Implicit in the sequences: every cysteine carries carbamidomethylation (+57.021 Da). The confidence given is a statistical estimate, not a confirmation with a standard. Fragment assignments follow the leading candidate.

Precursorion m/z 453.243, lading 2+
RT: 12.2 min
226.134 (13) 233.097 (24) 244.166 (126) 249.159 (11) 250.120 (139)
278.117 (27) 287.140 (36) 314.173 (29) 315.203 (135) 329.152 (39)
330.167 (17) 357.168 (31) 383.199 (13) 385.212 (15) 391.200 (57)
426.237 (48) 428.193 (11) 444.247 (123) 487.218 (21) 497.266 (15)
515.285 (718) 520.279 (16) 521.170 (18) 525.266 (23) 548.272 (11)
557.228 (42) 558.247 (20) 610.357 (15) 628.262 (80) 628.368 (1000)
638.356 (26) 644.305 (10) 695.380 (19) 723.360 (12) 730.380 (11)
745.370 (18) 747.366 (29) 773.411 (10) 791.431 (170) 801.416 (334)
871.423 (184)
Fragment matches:
244.166: y2 +PK
315.203: y3 +A
444.247: y4 +E
515.285: y5 +A
628.368: y6 +L
791.431: y7 +Y
278.117: b2 +NY
391.200: b3 +L
426.237: y4-H2O
610.357: y6-H2O
644.305: b6-H2O
250.120: a2
314.173: LAE internal
385.212: LAEA internal
ID: NYLAEAPK
Reliability: confident
Molecular formula: C41H64N10O13
Share of listed intensity explained: 71%
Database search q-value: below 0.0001
Precursor neutral mass: 904.471 Da

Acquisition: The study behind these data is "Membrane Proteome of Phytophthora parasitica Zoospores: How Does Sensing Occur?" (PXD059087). Species sampled: Phytophthora nicotianae. Recorded for this sample: material: zoospore flagella membrane fraction; time: zoospore stage; medium: V8 liquid medium, then 2% water agar for 7 days, zoospores released in water; extract: membrane-enriched (Mem-PER), SDS-PAGE gel band in-gel tryptic digest. Enzymatic digestion was performed using trypsin. Data were collected on timsTOF Pro.